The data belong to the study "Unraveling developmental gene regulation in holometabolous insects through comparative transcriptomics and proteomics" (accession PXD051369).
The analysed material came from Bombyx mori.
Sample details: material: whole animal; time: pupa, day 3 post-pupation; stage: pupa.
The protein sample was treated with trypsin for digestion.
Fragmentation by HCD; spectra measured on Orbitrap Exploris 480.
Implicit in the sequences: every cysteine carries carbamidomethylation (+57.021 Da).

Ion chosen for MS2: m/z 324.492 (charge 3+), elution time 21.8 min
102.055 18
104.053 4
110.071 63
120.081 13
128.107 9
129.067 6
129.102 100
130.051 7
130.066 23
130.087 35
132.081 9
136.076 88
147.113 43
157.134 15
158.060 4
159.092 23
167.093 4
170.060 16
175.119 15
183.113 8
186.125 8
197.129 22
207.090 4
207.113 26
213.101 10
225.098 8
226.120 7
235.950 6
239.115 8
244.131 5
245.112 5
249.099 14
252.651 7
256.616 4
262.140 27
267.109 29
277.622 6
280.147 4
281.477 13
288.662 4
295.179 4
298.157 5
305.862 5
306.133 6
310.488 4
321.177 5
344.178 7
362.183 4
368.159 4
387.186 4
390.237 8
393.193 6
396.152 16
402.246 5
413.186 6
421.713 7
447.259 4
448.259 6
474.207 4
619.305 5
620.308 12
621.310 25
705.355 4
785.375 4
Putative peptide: [Acetyl]-SHEWKDK
How sure: very strong, 99%
Chemical formula: C43H62N12O14
Cleavages seen: 6 of 6
Protein's organism: Bombyx mori
Neutral mass: 970.454 Da
Matched peaks: y1-H2O (129.102), immonium H (110.071), y1 (147.113), y1-NH3 (130.087), b2 (267.109), y2 (262.140), immonium W (159.092), a1 (102.055), b3 (396.152), b2-H2O (249.099), y6+++ (281.477), a2 (239.115), y3 (390.237), y5-H2O++ (344.178), y6++ (421.713), b1 (130.051), b6++ (413.186), y2-H2O (244.131), y2-NH3 (245.112), y5 (705.355), y4++ (288.662), a3 (368.159), y4-NH3++ (280.147)